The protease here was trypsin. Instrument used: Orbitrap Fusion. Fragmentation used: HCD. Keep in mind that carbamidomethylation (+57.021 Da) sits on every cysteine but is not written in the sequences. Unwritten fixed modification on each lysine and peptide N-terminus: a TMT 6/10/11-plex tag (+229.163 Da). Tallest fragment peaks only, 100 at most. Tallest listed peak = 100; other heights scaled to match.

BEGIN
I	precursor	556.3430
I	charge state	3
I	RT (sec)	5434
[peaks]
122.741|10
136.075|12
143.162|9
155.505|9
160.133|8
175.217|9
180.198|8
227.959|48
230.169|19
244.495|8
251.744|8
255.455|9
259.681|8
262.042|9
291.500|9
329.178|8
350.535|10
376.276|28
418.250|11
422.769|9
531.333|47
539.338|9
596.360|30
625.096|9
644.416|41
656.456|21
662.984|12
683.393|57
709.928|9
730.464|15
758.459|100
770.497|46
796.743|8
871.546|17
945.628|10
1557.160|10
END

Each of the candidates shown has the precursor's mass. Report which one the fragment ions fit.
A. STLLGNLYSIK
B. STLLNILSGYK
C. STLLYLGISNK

B: STLLNILSGYK. b and y ions with a match: 4 for A, 9 for B and 4 for C.

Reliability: firm, 99%
Interpreted peaks:
b5 758.459
y4 683.393
b3 531.333
b4 644.416
y3 596.360
y1 376.276
cleaved tag 230.169
b6 871.546
a5 730.464
imm Y 136.075
b2 418.250
y2 539.338